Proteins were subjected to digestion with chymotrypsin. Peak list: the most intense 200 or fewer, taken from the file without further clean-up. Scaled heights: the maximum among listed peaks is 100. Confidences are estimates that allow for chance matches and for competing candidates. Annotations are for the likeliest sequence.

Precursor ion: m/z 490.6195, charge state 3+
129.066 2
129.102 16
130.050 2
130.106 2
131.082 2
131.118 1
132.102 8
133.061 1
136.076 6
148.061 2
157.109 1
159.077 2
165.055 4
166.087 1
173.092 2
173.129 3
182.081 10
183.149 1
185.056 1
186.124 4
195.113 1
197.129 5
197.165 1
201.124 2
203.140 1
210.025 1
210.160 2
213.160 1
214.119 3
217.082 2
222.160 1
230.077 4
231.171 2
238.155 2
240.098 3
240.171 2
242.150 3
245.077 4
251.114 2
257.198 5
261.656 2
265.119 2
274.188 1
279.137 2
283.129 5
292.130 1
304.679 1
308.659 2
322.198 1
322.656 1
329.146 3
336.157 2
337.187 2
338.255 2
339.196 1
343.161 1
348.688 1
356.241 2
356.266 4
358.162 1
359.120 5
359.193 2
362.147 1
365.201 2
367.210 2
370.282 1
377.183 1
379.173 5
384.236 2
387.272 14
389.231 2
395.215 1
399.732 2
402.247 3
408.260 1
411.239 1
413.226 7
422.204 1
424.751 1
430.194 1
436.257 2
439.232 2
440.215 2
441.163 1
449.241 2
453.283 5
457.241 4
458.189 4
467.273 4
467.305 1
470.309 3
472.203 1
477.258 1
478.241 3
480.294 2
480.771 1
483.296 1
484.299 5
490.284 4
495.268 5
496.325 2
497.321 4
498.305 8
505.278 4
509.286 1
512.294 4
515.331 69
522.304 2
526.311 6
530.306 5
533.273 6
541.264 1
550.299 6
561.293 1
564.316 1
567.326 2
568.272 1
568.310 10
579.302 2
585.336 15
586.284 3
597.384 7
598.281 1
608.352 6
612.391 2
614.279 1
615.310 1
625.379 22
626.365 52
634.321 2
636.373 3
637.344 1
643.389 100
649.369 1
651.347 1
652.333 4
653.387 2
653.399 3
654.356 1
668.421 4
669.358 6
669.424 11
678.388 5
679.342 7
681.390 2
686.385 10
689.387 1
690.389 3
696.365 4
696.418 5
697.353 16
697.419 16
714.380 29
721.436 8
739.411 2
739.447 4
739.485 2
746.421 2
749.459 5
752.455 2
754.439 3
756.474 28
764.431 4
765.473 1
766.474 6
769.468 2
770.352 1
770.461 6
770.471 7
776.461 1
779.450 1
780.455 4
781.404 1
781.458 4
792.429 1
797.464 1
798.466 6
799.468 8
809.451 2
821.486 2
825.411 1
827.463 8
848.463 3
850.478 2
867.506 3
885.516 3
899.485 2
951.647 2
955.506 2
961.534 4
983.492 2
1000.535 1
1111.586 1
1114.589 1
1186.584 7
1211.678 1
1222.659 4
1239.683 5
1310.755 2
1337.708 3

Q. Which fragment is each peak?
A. y1 132.102; y2 231.171; y3 387.272; y4 515.331; y5 643.389; y5^2+ 322.198; y6 756.474; y7 885.516; y8 1000.535; y9 1114.589; b2 257.198; b2^2+ 129.102; b3 356.266; b4 470.309; b5 585.336; b6 714.380; b7 827.463; b10 1239.683; y2-18 213.160; y4-18 497.321; y4-17 498.305; y5-17 626.365; y6-17 739.447; y7-18 867.506; b2-17 240.171; b3-18 338.255; b4-17 453.283; b5-18 567.326; b5-17 568.310; b6-18 696.365; b6-17 697.353; b6-18^2+ 348.688; b7-18 809.451; b10-17 1222.659; a6 686.385; a7 799.468; int. VN-28 186.124; int. VN 214.119; int. DE-28 217.082; int. ND 230.077; int. LQ 242.150; int. DE 245.077; int. VND 329.146; int. DEL 358.162; int. NDE 359.120; int. QRV 384.236; int. QQR 413.226; int. KVND 457.241; int. VNDE 458.189; int. NDEL 472.203; int. QQRV 512.294; int. LQQR 526.311

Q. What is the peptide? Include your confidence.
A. KKVNDELQQRVL - 0.99

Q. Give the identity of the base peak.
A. m/z 643.389 represents y5, namely the last 5 residues (QQRVL), charge 1+.

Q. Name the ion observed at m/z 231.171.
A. The peak at m/z 231.171 comes from y2, that is, the last 2 residues (VL), charge 1+.

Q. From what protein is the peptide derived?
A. Proteasome subunit alpha type-7 (pas-4, Q95005), residues 213 to 224.

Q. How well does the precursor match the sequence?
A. Error in ppm: +0.3 (calculated m/z 490.6193).